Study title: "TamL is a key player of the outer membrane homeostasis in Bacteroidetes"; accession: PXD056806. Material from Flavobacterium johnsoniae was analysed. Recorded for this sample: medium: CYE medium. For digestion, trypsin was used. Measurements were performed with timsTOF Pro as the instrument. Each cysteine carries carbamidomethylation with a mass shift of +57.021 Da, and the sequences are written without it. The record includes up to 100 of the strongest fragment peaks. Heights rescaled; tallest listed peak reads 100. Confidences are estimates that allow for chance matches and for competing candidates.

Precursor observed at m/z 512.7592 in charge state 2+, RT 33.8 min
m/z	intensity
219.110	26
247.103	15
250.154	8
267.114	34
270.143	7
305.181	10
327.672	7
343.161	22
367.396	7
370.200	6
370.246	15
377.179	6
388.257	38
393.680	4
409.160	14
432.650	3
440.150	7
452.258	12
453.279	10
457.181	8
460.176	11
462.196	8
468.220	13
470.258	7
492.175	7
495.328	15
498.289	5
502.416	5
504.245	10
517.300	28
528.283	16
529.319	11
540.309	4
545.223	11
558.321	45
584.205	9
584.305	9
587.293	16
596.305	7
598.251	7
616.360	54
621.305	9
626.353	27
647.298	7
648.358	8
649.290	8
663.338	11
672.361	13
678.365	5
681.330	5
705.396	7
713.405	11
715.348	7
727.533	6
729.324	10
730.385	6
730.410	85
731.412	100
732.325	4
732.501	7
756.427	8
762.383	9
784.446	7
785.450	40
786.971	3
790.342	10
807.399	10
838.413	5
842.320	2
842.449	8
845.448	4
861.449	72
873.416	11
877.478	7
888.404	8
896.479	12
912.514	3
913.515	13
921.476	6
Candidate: YMNVELQK (firm)
Modifications: none | Chemical formula: C45H73N11O14S | Theoretical neutral mass: 1023.5059 Da | Error: -2.0 ppm | Share of listed intensity explained: 33% | Bonds covered: 5 of 7 | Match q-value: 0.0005 | Protein: Lon protease (lon, A5FG89) | Position in protein: 234-241 | Precursor neutral mass: 1023.504 Da | Order taken from the database: L6-K8
Marked peaks:
  267.114 a2
  343.161 internal NVE
  370.246 y3-H2O
  388.257 y3
  409.160 b3
  504.245 p-NH3++
  517.300 y4
  616.360 y5
  730.410 y6
  861.449 y7